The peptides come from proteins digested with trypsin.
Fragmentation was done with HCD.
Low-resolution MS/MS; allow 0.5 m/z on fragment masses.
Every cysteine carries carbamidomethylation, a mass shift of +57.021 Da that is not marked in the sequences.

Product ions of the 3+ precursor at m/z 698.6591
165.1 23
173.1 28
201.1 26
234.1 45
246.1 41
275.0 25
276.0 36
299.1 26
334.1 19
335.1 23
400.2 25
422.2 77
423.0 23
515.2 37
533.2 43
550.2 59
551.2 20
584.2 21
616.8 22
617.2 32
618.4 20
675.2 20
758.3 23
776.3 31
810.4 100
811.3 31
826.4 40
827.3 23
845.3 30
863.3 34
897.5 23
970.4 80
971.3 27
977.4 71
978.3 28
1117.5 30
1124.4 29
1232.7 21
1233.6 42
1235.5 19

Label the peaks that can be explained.
* 234.1 = y2
* 335.1 = y3
* 422.2 = y4
* 550.2 = y5
* 276.0 = y5++
* 810.4 = y7
* 970.4 = y8
* 1117.5 = y9
* 299.1 = b3
* 400.2 = b4
* 201.1 = b4++
* 515.2 = b5
* 675.2 = b6
* 776.3 = b7
* 863.3 = b8
* 977.4 = b9
* 1124.4 = b10
* 533.2 = y5-NH3
* 758.3 = b7-H2O
* 845.3 = b8-H2O
* 423.0 = y4 isotope
* 551.2 = y5 isotope
* 811.3 = y7 isotope
* 971.3 = y8 isotope
* 978.3 = b9 isotope

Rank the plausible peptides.
KAVTDCTSNFCLFQSTSK
Match confidence: very strong, 99%